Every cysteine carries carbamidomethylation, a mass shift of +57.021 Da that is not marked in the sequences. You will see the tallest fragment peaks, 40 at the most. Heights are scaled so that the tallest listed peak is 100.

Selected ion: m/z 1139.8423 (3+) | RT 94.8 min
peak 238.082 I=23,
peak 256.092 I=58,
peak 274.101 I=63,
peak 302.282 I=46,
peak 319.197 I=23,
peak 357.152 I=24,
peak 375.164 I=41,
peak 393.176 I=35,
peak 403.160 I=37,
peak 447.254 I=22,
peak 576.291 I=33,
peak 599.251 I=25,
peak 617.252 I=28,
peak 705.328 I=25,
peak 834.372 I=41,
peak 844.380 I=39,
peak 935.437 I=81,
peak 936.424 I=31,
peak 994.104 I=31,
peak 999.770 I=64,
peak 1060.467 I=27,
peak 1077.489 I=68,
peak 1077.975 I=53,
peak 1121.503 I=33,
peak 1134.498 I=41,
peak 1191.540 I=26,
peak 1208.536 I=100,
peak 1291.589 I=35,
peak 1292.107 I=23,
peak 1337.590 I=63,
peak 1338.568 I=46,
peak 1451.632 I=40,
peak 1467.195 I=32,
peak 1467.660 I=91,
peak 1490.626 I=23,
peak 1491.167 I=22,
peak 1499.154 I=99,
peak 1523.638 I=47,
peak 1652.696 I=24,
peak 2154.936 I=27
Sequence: EGSFPGDM(+15.99)SLINPFEKEWESWTEEEQATK
Conf.: very strong, 99%
Mods: oxidation on M8; Theoretical neutral mass: 3416.5031 Da; Error: +0.6 ppm; Matched intensity: 59%; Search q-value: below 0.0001; Organism: Ectocarpus siliculosus; Residues the ladder does not order: E1-S3, P5-I11, P13-K16, A27-K29
Peaks accounted for:
peak 238.082 I=23 <unknown>,
peak 256.092 I=58 <b3-H2O+>,
peak 274.101 I=63 <b3+>,
peak 302.282 I=46 <unknown>,
peak 319.197 I=23 <y3+>,
peak 357.152 I=24 <int(SWT-H2O)>,
peak 375.164 I=41 <int(SWT)>,
peak 393.176 I=35 <unknown>,
peak 403.160 I=37 <b4-H2O+>,
peak 447.254 I=22 <y4+>,
peak 576.291 I=33 <y5+>,
peak 599.251 I=25 <unknown>,
peak 617.252 I=28 <int(PGDM(+15.99)SL)>,
peak 705.328 I=25 <y6+>,
peak 834.372 I=41 <y7+>,
peak 844.380 I=39 <unknown>,
peak 935.437 I=81 <y8+>,
peak 936.424 I=31 <unknown>,
peak 994.104 I=31 <unknown>,
peak 999.770 I=64 <unknown>,
peak 1060.467 I=27 <unknown>,
peak 1077.489 I=68 <y17++>,
peak 1077.975 I=53 <unknown>,
peak 1121.503 I=33 <y9+>,
peak 1134.498 I=41 <y18++>,
peak 1191.540 I=26 <y10-NH3+>,
peak 1208.536 I=100 <y10+>,
peak 1291.589 I=35 <unknown>,
peak 1292.107 I=23 <unknown>,
peak 1337.590 I=63 <y11+>,
peak 1338.568 I=46 <unknown>,
peak 1451.632 I=40 <unknown>,
peak 1467.195 I=32 <unknown>,
peak 1467.660 I=91 <unknown>,
peak 1490.626 I=23 <b14-H2O+>,
peak 1491.167 I=22 <unknown>,
peak 1499.154 I=99 <y25++>,
peak 1523.638 I=47 <y12+>,
peak 1652.696 I=24 <y13+>,
peak 2154.936 I=27 <unknown>

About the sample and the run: Material from Ectocarpus siliculosus was analysed. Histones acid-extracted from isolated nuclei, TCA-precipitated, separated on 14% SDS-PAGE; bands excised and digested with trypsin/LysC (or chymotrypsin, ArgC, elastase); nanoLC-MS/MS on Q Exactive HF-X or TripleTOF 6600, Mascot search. Cleavage enzyme: trypsin. MS2 spectra: HCD, acquired on Q Exactive HF-X.